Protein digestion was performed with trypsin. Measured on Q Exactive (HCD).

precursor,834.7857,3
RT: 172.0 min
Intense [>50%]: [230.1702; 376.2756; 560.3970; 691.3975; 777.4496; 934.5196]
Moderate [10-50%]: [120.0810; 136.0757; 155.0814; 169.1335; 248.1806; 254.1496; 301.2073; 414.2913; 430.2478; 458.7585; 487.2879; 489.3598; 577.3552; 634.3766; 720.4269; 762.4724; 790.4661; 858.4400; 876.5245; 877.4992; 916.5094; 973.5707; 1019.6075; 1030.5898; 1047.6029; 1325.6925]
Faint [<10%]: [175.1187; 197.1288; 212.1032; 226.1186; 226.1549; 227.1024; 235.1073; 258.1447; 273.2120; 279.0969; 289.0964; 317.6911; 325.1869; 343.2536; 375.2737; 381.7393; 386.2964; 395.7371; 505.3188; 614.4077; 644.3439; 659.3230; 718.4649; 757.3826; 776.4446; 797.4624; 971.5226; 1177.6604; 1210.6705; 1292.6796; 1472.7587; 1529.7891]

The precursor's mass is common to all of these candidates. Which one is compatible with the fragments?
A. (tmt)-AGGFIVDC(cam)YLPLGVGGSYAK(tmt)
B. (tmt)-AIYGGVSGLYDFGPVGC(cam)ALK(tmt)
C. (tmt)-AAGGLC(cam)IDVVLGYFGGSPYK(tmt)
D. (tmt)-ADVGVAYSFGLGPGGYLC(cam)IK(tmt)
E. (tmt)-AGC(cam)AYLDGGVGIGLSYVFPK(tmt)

Pick B, (tmt)-AIYGGVSGLYDFGPVGC(cam)ALK(tmt). Series b and y, matched ions: 4 for A, 24 for B, 2 for C, 5 for D and 2 for E.

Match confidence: firm, 99%
Marked peaks: 376.2756 [y1], 777.4496 [y5], 934.5196 [b8], 230.1702 [whole tag], 691.3975 [b5], 560.3970 [y3], 489.3598 [y2], 790.4661 [b6], 169.1335 [int PV-CO], 973.5707 [y7], 1325.6925 [b11], 1047.6029 [b9], 136.0757 [Imm-Y], 414.2913 [b2], 301.2073 [b1], 1030.5898 [y8], 120.0810 [Imm-F], 720.4269 [y4], 877.4992 [b7], 577.3552 [b3], 430.2478 [y6-NH3++], 762.4724 [a6], 634.3766 [b4], 155.0814 [int GP], 487.2879 [y7++], 916.5094 [b8-H2O], 254.1496 [int GPV], 876.5245 [y6], 1019.6075 [a9], 386.2964 [a2], 279.0969 [int YD], 197.1288 [int PV], 1210.6705 [b10], 1177.6604 [y9], 1529.7891 [b13], 1472.7587 [b12], 289.0964 [int GC(cam)A], 1292.6796 [y10], 273.2120 [a1], 258.1447 [int SGL]